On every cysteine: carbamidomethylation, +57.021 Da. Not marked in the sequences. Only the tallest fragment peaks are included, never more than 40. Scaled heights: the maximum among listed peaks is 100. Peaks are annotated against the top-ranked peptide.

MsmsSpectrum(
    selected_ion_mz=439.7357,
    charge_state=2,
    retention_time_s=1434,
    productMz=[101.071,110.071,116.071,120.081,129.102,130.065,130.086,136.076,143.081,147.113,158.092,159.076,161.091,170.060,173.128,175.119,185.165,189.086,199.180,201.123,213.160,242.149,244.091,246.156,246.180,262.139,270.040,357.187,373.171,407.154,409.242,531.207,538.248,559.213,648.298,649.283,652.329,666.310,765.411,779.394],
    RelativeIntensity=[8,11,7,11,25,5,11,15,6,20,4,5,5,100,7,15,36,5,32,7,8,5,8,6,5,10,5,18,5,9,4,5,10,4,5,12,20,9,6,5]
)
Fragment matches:
immonium Q 101.071
immonium F 120.081
y1-18 129.102
y1-17 130.086
y1 147.113
a2 185.165
b2 213.160
y2 262.139
y3-18 373.171
y4 538.248
y5-18 648.298
y5-17 649.283
y5 666.310
y6 779.394
Sequence: VLQFEDK
Confidence: 0.99
Molecular formula: C40H63N9O13 | Monoisotopic mass: 877.4545 Da | Error: +2.6 ppm | Bond coverage: 5 of 6 | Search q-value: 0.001 | From protein: Spliceosome-associated protein CWC27 homolog (CWC27, Q6UX04) | Residues: 423-429 | Order not fixed by the main ion series: F4-E5

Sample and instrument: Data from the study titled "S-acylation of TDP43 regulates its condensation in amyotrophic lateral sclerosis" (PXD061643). The analysed material came from Homo sapiens. Protein cleavage by trypsin. Tandem mass spectra were obtained on Q Exactive by means of HCD fragmentation.